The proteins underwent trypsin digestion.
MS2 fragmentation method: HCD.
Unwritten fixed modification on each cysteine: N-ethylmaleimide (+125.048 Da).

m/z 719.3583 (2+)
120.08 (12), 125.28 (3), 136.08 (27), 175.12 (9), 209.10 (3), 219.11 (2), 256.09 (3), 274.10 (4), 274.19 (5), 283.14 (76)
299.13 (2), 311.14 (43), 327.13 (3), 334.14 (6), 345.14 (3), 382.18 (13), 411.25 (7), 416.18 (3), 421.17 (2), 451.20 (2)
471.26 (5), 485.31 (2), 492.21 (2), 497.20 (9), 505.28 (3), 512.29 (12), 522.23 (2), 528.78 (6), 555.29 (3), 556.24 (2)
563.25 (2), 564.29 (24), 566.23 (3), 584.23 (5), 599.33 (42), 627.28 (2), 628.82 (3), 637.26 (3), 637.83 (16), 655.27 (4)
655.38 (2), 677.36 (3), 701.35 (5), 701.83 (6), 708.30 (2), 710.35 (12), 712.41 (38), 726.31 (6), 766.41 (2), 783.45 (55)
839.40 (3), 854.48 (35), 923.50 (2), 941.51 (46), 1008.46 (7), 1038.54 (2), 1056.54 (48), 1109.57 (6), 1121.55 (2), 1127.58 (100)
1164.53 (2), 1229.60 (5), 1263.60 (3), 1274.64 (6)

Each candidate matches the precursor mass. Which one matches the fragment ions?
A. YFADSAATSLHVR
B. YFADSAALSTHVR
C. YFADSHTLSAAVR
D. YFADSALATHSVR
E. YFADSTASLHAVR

YFADSAALSTHVR (B). Ion types: b and y; matched: 22 for A, 25 for B, 17 for C, 21 for D and 17 for E.

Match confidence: secure, 99%
Peak assignments:
175.12  y1+
274.19  y2+
411.25  y3+
512.29  y4+
599.33  y5+
712.41  y6+
783.45  y7+
854.48  y8+
941.51  y9+
471.26  y9++
1056.54  y10+
528.78  y10++
1127.58  y11+
564.29  y11++
1274.64  y12+
637.83  y12++
311.14  b2+
382.18  b3+
497.20  b4+
584.23  b5+
655.27  b6+
726.31  b7+
839.40  b8+
1164.53  b11+
1263.60  b12+
923.50  y9-H2O+
1038.54  y10-H2O+
1109.57  y11-H2O+
555.29  y11-H2O++
628.82  y12-H2O++
566.23  b5-H2O+
637.26  b6-H2O+
708.30  b7-H2O+
283.14  a2+
556.24  a5+
710.35  prec-H2O++
219.11  int. FA
256.09  int. ADS-H2O
274.10  int. ADS
334.14  int. FAD
345.14  int. ADSA
421.17  int. FADS
120.08  imm(F)
136.08  imm(Y)